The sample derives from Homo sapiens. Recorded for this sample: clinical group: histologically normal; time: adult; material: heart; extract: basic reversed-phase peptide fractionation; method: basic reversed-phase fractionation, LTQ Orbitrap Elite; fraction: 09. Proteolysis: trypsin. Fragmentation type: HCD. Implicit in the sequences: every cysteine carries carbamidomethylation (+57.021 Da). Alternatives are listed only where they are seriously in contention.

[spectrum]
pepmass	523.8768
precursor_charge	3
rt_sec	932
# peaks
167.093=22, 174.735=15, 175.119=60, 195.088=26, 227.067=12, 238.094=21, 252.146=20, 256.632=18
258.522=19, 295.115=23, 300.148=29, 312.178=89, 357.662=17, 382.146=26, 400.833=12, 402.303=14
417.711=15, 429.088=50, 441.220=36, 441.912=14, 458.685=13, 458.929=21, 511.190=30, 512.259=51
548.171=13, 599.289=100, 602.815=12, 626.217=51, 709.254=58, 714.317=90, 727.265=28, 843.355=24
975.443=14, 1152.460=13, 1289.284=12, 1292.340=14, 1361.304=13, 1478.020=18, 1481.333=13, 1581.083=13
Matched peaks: 599.29 [y5] | 714.32 [y6] | 312.18 [y2] | 175.12 [y1] | 709.25 [b7-H2O] | 626.22 [b6] | 512.26 [y4] | 441.22 [y3] | 511.19 [b5] | 300.15 [y5 2+] | 727.27 [b7] | 195.09 [internal HG] | 382.15 [b4] | 843.36 [y7] | 295.12 [b3] | 167.09 [internal HG-CO] | 238.09 [b2] | 256.63 [y4 2+] | 357.66 [y6 2+]
What it could be:
* [Carbamyl]-GHGSEDTEDSAEHR, 99%
PTMs: carbamylation on the N-terminus | Chemical formula: C59H88N22O29 | Calculated monoisotopic mass: 1568.6088 Da | From protein: Sarcoplasmic reticulum histidine-rich calcium-binding protein (HRC, P23327) | Neutral mass: 1568.609 Da